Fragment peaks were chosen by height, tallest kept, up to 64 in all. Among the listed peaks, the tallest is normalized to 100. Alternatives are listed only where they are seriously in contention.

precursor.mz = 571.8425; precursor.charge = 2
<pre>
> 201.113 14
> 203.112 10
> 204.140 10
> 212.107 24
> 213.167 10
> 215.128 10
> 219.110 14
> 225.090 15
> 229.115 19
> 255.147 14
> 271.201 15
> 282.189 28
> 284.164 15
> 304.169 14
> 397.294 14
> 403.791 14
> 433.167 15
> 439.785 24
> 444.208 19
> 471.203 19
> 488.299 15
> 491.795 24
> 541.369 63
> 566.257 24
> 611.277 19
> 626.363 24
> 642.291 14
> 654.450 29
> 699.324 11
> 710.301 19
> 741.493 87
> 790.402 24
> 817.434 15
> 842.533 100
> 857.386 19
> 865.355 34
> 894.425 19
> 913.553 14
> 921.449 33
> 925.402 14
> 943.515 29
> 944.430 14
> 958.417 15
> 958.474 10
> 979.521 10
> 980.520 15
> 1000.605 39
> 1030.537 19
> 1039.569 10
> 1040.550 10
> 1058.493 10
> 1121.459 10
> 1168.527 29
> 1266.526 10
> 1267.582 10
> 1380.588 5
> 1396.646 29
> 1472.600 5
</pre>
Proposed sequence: AASATSIPAILK
Est. probability: 90%
Modified residues: none | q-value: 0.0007 | From protein: Pre-mRNA-processing factor 19 (LOC110504917, A0A060X5J9) | Residues: 65-76
Fragment matches:
* 541.369 = y5
* 654.450 = y6
* 741.493 = y7
* 842.533 = y8
* 1000.605 = y10
* 491.795 = y10-H2O^2+
* 212.107 = b3-H2O

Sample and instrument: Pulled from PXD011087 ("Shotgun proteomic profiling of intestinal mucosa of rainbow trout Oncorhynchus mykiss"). Origin (species): Oncorhynchus mykiss. Sample conditions: material: posterior intestinal mucosa; treatment: Yersinia ruckeri biotype 1 (CSF007-82) bath exposure; time: 3 days post exposure; extract: FASP tryptic digest. Proteins were proteolysed with trypsin. MS/MS acquired on TripleTOF 5600.